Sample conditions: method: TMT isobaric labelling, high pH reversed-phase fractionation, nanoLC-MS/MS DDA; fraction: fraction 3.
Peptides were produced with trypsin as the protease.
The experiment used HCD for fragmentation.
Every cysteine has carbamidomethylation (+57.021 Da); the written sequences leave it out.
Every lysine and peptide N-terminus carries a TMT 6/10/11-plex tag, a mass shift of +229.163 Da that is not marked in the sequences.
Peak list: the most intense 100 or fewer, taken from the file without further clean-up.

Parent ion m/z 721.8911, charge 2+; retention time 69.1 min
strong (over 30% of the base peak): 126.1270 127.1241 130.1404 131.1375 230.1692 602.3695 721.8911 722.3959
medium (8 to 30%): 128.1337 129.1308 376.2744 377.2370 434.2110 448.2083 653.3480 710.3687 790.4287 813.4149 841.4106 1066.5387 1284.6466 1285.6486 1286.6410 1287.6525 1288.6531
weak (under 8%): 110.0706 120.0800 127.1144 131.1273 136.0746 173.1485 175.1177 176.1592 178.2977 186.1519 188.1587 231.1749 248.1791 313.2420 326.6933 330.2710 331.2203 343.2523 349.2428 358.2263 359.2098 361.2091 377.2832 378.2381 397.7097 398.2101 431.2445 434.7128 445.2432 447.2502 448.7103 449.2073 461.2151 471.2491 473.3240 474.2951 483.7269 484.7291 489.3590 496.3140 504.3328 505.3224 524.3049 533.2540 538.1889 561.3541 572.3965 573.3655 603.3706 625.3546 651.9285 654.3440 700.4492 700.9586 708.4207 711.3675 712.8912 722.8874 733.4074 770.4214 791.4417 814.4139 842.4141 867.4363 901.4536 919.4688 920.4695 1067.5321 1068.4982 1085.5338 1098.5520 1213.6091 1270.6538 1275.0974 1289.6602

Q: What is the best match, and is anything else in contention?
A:
  FFEGMPEK (0.99)

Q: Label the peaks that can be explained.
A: imm(F) (120.0800); reporter ion (126.1270); reporter ion (127.1241); reporter ion (128.1337); reporter ion (129.1308); reporter ion (130.1404); reporter ion (131.1375); intact tag (230.1692); intact tag 13C (231.1749); a1 (349.2428); y1 (376.2744); b1 (377.2370); b1 13C (378.2381); a2 (496.3140); b2 (524.3049); y3 (602.3695); y3 13C (603.3706); a3 (625.3546); b3 (653.3480); b4 (710.3687); b4 13C (711.3675); precursor^2+ (721.8911); precursor^2+ 13C (722.3959); y4 (733.4074); y5 (790.4287); a5 (813.4149); a5 13C (814.4139); b5 (841.4106); b5 13C (842.4141); y6-H2O (901.4536); y6 (919.4688); y6 13C (920.4695); y7 (1066.5387)

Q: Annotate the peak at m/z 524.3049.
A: m/z 524.3049 is identified as b2, representing the first 2 residues (FF), charge 1+.